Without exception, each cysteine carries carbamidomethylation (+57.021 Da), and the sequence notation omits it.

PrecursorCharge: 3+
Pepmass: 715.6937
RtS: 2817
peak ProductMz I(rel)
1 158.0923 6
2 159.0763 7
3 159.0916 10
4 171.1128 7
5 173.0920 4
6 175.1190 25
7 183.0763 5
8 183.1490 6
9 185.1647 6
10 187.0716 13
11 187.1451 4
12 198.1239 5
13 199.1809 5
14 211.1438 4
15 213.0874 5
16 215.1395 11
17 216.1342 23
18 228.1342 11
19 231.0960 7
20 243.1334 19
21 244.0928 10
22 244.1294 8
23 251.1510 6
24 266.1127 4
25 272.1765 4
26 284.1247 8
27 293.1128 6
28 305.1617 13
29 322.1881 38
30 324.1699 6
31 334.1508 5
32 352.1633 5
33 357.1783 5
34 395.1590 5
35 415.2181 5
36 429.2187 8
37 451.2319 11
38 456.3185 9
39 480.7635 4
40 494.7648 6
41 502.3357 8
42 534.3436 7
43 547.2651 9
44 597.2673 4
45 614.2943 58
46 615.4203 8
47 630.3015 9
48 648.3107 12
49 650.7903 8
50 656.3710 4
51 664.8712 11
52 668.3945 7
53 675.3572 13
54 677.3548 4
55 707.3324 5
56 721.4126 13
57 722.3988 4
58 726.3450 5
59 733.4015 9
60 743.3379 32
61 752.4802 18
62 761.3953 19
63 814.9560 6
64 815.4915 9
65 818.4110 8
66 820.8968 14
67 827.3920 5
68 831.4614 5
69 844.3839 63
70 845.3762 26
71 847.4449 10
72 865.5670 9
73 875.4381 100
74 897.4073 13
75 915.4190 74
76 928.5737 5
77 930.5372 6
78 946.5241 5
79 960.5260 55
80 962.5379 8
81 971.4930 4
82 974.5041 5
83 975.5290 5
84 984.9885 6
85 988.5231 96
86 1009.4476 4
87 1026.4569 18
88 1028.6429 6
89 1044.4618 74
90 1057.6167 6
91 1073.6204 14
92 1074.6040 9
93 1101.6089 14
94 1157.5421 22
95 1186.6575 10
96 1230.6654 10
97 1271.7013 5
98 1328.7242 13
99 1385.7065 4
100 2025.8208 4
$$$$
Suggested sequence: DRQFTIGGLLEATEYEFR [99%]
Error: +2.5 ppm | Share of listed intensity explained: 66% | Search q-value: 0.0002 | Measured neutral mass: 2144.059 Da | Order not shown by the fragments: R2-F4
Annotated peaks: {"158.0923": "y1-NH3", "171.1128": "int(IG)", "173.0920": "int(AT)", "175.1190": "y1", "187.1451": "int(TI-CO)", "213.0874": "int(TE-H2O)", "215.1395": "int(TI)", "228.1342": "int(IGG)", "231.0960": "int(TE)", "243.1334": "int(LE)", "293.1128": "int(EY)", "305.1617": "y2-NH3", "322.1881": "y2", "415.2181": "int(LEAT)", "429.2187": "b8-H2O²⁺", "451.2319": "y3", "494.7648": "b9²⁺", "547.2651": "b4", "597.2673": "y4-NH3", "614.2943": "y4", "630.3015": "b5-H2O", "648.3107": "b5", "677.3548": "y17³⁺", "733.4015": "a6", "743.3379": "y5", "761.3953": "b6", "818.4110": "b7", "844.3839": "y6", "847.4449": "a8", "875.4381": "b8", "897.4073": "y7-H2O", "915.4190": "y7", "960.5260": "a9", "971.4930": "b9-NH3", "988.5231": "b9", "1026.4569": "y8-H2O", "1044.4618": "y8", "1101.6089": "b10", "1157.5421": "y9", "1385.7065": "b13-NH3"}

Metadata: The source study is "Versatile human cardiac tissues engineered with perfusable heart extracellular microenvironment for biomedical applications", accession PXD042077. The sample was taken from Sus scrofa domesticus. Experimental condition: material: decellularized heart extracellular matrix hydrogel. Proteolytic enzyme: trypsin. The spectra come from Q Exactive HF, and fragmentation was by HCD.